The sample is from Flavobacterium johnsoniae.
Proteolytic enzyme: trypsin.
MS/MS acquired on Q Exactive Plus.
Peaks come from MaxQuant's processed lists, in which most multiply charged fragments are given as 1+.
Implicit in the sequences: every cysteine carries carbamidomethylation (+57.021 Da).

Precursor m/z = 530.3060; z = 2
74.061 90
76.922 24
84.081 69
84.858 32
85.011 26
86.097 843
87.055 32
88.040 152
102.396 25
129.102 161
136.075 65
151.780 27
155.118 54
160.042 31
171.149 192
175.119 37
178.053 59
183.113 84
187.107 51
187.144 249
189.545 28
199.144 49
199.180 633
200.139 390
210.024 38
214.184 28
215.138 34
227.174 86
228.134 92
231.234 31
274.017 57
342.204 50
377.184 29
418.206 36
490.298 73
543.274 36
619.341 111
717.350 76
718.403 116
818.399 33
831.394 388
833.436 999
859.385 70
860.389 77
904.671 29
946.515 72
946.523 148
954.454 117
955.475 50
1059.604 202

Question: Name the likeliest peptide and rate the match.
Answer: LIDVEKASGK
Assignment confidence: 99%

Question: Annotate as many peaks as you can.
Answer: 490.30 = y5, 619.34 = y6, 718.40 = y7, 833.44 = y8, 946.52 = y9, 227.17 = b2, 342.20 = b3, 129.10 = y1-H2O, 187.11 = y2-NH3, 199.18 = a2, 1059.60 = p, 200.14 = internal KA, 84.08 = imm K-NH3, 86.10 = imm L/I, 88.04 = imm D